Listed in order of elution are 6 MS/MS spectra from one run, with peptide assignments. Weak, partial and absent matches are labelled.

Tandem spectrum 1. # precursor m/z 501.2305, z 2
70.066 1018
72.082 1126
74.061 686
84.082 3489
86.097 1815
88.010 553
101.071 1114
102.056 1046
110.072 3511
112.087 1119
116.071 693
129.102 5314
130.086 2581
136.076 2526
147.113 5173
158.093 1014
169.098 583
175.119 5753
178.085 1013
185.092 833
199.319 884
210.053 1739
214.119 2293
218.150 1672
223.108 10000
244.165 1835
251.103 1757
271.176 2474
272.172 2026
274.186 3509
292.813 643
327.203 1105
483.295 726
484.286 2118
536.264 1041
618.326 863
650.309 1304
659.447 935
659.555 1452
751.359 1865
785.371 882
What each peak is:
y1+	147.113
y2+	218.150
y6+	536.264
y7+	650.309
y8+	751.359
b2+	251.103
y1-H2O+	129.102
y1-NH3+	130.086
a2+	223.108
immonium T	74.061
immonium K-NH3	84.082
immonium Y	136.076
Proposed sequence: SYTNSGSSAK, probable
Theoretical neutral mass: 1000.4462 Da
Source protein: Transthyretin-like protein 2 (ttr-2, P34500)
Position in protein: 116-125

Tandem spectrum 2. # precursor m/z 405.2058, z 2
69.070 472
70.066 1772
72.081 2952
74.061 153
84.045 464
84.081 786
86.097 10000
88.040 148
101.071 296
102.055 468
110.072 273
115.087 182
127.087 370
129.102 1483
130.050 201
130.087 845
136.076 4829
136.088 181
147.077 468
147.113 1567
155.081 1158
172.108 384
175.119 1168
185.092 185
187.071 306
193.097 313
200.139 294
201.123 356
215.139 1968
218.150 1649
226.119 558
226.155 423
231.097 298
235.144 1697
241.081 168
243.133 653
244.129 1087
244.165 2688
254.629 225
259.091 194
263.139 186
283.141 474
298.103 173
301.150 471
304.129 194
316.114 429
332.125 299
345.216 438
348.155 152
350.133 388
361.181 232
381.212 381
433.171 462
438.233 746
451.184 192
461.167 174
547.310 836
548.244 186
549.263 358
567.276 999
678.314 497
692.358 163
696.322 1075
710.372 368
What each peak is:
y1+	147.113
y2+	218.150
y3+	381.212
y4+	438.233
y5+	567.276
y6+	696.322
b2+	243.133
y1-H2O+	129.102
y1-NH3+	130.087
y2-H2O+	200.139
y2-NH3+	201.123
y5-H2O+	549.263
y6-H2O+	678.314
a2+	215.139
internal-EG	187.071
internal-EE-CO	231.097
internal-EE-H2O	241.081
internal-EE	259.091
internal-EEG-H2O	298.103
internal-EEG	316.114
internal-EGY-H2O	332.125
internal-EGY	350.133
immonium E-H2O	84.045
immonium K-NH3	84.081
immonium L/I	86.097
immonium E	102.055
immonium Y	136.076
Proposed sequence: IEEGYAK, confident
Theoretical neutral mass: 808.3967 Da
Source protein: Probable arginine kinase F46H5.3 (F46H5.3, Q10454)
Position in protein: 48-54

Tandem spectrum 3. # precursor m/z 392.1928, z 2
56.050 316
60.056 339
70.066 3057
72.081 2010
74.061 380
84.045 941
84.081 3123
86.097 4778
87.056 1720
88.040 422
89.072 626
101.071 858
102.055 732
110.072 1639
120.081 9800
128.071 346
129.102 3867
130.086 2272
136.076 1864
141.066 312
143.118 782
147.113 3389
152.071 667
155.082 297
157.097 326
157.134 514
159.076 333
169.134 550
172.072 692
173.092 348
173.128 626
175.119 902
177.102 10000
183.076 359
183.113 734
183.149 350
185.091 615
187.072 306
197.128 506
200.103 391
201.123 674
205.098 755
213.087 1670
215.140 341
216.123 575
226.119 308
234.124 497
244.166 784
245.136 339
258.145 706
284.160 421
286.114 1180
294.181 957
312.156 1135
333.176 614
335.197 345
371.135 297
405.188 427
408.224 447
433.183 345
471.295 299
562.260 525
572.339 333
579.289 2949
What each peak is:
y1+	147.113
y2+	294.181
y3+	408.224
y5+	579.289
b2+	205.098
y1-H2O+	129.102
y1-NH3+	130.086
y5-NH3+	562.260
a2+	177.102
a3+	234.124
internal-GNN	286.114
internal-FGNN	433.183
immonium K-NH3	84.081
immonium N	87.056
immonium F	120.081
Proposed sequence: GFGNNFK, possible

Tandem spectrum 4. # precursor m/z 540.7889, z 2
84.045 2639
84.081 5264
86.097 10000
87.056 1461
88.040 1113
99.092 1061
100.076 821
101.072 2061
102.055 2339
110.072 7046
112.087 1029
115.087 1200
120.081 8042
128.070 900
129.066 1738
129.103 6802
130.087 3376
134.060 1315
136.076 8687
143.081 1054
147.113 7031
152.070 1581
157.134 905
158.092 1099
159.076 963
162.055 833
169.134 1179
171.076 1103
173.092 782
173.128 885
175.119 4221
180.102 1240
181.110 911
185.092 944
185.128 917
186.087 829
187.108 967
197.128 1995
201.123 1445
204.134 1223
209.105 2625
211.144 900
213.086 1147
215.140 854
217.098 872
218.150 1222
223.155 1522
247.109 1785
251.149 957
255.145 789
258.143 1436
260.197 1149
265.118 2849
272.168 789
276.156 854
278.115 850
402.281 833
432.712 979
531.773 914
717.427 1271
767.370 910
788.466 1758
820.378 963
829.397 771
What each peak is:
y1+	147.113
y3+	402.281
y6+	717.427
y7+	788.466
y1-H2O+	129.103
y1-NH3+	130.087
a1+	102.055
a2+	265.118
precursor-H2O++	531.773
immonium E-H2O	84.045
immonium K-NH3	84.081
immonium L/I	86.097
immonium D	88.040
immonium R-NH3	112.087
immonium Y	136.076
Proposed sequence: EYASLDRVK, likely

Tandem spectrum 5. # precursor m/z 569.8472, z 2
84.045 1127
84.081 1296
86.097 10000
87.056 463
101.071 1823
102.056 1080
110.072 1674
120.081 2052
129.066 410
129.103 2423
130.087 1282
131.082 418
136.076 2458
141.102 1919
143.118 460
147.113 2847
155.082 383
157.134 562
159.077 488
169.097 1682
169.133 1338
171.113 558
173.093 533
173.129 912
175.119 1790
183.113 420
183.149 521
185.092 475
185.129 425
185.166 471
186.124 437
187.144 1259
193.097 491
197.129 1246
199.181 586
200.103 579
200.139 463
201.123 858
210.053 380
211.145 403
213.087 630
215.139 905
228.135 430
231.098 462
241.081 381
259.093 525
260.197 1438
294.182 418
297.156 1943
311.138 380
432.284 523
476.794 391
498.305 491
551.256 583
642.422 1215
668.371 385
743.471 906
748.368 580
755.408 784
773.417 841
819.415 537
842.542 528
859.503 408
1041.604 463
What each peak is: -
Proposed sequence: no reliable match

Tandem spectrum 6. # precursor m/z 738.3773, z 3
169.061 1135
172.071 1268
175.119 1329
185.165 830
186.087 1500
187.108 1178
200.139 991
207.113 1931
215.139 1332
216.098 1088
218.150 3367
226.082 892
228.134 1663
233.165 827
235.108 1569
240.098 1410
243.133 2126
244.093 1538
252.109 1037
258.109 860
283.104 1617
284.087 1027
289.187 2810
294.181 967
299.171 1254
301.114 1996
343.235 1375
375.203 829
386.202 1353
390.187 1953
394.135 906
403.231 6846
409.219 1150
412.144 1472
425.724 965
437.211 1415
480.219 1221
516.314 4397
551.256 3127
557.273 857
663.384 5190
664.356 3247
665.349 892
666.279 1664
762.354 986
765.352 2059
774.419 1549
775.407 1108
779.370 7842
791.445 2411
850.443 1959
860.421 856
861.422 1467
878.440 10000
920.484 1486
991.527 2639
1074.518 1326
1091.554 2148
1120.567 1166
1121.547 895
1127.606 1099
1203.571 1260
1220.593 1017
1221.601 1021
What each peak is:
y1+	175.119
y10+	1091.554
b4+	437.211
b8+	920.484
y10-NH3+	1074.518
b2-H2O+	169.061
a4+	409.219
Proposed sequence: DALHQNKIDSNGKFVEGANR, possible
Probable second peptide in the scan: LGEHNIDVLEGNEQFINAAK/3 at m/z 737.71, with y2+ 218.150, y3+ 289.187, y4+ 403.231, y5+ 516.314, b5+ 551.256, y6+ 663.384, b7+ 779.370, y7+ 791.445, b8+ 878.440, b9+ 991.527, b10+ 1120.567, y11+ 1220.593

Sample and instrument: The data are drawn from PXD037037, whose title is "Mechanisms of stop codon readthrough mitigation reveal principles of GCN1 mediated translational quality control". The study's record names Caenorhabditis elegans and Homo sapiens. The enzyme used for digestion was trypsin. Acquisition: HCD on Q Exactive HF.